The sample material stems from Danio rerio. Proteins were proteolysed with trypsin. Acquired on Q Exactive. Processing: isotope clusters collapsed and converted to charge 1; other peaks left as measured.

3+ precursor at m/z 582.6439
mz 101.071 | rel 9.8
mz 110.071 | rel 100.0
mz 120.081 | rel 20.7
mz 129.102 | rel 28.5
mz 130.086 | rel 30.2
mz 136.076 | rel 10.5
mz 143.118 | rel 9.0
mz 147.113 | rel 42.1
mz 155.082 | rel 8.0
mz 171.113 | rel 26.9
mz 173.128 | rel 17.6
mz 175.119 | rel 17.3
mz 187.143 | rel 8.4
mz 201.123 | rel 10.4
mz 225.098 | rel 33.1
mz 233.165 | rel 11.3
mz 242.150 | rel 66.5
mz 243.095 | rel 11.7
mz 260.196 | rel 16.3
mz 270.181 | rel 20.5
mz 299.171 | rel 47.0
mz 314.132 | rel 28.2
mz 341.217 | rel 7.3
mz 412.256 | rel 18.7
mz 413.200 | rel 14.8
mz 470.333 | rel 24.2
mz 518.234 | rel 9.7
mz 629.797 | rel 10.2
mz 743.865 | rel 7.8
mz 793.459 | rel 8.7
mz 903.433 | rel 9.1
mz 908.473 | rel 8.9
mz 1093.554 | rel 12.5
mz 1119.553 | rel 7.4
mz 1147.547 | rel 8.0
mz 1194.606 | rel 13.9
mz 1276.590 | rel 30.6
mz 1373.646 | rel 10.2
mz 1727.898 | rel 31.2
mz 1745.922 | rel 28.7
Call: HSITLTGQDGHEPLLK
Match confidence: 99%
Runners-up: n/a
Elemental formula: C76H124N22O25; Mass error: -0.5 ppm; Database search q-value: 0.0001; From protein: BAG family molecular chaperone regulator 1 (bag1, A5PLC6); Protein positions: 17-32; Protein's organism: Danio rerio; Observed mass: 1744.910 Da
Peak identities:
ion	m/z
y1	147.113
y2	260.196
y3^2	187.143
y4	470.333
y7	793.459
y8	908.473
y10	1093.554
y11	1194.606
b2	225.098
b11	1147.547
b12	1276.590
b13	1373.646
b14^2	743.865
y1-H2O	129.102
y1-NH3	130.086
b12-H2O^2	629.797
a11	1119.553
precursor	1745.922
internal SI-CO	173.128
internal SI	201.123
immonium Q	101.071
immonium H	110.071